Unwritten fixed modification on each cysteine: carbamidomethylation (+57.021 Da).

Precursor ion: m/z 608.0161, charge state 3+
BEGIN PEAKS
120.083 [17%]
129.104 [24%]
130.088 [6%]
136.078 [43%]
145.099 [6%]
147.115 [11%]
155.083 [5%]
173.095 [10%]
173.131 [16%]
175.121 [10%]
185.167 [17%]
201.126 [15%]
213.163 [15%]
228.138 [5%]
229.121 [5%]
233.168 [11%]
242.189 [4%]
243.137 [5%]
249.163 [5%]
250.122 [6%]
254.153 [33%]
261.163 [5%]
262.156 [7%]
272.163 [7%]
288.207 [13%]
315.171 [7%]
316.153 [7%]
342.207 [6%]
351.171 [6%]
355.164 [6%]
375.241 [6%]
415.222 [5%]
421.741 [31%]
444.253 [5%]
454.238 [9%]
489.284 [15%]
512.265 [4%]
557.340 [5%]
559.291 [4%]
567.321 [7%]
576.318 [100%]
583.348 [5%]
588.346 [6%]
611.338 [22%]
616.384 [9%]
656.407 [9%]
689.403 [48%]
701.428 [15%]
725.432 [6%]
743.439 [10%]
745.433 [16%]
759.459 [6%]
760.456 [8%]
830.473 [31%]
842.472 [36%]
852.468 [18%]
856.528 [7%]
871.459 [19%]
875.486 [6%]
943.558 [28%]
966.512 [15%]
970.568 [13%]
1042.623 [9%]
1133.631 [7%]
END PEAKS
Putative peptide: LKSDLVSLNYLSNLSR
Confidence in the match: firm
Calculated monoisotopic mass: 1820.9996 Da | Intensity explained: 41% | Source protein: Mga helix-turn-helix domain-containing protein (CKN69_06380, A0A2R8A2X8) | Neutral mass: 1821.026 Da
What each peak is:
576.318  y5
689.403  y6
136.078  imm(Y)
852.468  y7
489.284  y4
966.512  y8
970.568  b9
743.439  b7
175.121  y1
656.407  b6
262.156  y2
856.528  b8
316.153  int SDL
567.321  b10²⁺
315.171  int SLN
1133.631  b10
725.432  b7-H2O
375.241  y3
557.340  b5
444.253  b4
415.222  int SDLV
559.291  y5-NH3
242.189  b2

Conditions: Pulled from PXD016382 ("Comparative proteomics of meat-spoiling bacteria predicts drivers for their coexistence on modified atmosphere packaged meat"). Cleaved with trypsin. MS/MS on Q Exactive HF-X, fragmentation by HCD.